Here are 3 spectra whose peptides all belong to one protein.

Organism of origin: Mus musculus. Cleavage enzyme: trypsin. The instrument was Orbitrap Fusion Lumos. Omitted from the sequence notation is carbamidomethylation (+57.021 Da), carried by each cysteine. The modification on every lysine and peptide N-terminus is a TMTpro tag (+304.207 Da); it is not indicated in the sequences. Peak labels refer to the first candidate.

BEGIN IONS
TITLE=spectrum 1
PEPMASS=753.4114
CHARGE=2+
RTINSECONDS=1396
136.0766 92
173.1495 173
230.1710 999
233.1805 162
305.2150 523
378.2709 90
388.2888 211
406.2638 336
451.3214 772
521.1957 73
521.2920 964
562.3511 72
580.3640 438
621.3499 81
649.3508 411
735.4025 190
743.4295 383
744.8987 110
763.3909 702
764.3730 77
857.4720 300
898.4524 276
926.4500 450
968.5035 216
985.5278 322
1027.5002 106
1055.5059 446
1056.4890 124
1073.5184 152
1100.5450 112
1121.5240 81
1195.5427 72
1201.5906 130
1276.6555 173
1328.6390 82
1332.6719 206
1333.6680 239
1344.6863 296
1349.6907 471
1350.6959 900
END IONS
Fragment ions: y1 451.3214; y2 580.3640; y3 743.4295; y4 857.4720; y5 985.5278; y6 1100.5450; b1 406.2638; b2 521.2920; b3 649.3508; b4 763.3909; b5 926.4500; b6 1055.5059; y2-H2O 562.3511; y5-NH3 968.5035; a1 378.2709; a3 621.3499; a4 735.4025; a6 1027.5002; p-NH3++ 744.8987; immonium Y 136.0766; cleaved tag 305.2150
Shortlist:
1. TDQNYEK 0.99

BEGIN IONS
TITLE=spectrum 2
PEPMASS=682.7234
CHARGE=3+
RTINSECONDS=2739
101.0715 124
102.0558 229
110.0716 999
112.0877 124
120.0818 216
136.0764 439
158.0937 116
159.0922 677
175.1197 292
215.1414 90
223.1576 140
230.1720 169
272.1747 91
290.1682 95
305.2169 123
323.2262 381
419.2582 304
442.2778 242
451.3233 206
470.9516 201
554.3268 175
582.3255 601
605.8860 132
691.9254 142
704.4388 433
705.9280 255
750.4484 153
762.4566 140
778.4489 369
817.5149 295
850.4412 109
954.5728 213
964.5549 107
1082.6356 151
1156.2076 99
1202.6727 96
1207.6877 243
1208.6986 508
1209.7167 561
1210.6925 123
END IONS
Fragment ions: y1 175.1197; y6 704.4388; y7 817.5149; y8 954.5728; y9 1082.6356; b1 419.2582; b2 582.3255; b4 778.4489; y1-NH3 158.0937; a2 554.3268; a4 750.4484; internal IT 215.1414; immonium Q 101.0715; immonium H 110.0716; immonium R-NH3 112.0877; immonium Y 136.0764; immonium W 159.0922; cleaved tag 305.2169
Shortlist:
1. NYPVWQHITLTTLR 0.99

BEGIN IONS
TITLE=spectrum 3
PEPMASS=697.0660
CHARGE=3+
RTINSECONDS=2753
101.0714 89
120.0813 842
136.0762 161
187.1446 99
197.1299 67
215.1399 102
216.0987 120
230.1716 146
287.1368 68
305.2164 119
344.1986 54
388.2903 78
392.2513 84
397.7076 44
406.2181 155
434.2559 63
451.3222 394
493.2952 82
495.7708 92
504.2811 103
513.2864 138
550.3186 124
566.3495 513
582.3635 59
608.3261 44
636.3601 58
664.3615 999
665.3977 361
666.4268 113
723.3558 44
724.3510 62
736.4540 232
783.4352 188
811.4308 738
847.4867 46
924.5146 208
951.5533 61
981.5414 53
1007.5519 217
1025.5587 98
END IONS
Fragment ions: y1 451.3222; y2 566.3495; y4 736.4540; y6 951.5533; b1 392.2513; b2 493.2952; b3 550.3186; b4 664.3615; b5 811.4308; b6 924.5146; b7 1025.5587; y5-NH3 847.4867; b7-H2O 1007.5519; a5 783.4352; internal LT-CO 187.1446; internal LT-H2O 197.1299; internal LT 215.1399; internal SQ 216.0987; internal SQA 287.1368; immonium Q 101.0714; immonium F 120.0813; cleaved tag 305.2164
Shortlist:
1. STGNFLTLSQAVDK 0.99

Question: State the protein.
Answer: Leucine--tRNA ligase, cytoplasmic (Lars1, Q8BMJ2).

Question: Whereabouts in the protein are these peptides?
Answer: STGNFLTLSQAVDK (722-735), TDQNYEK (810-816), NYPVWQHITLTTLR (945-958).

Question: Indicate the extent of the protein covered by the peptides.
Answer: The peptides include 35 of the 1178 residues of the protein (3%).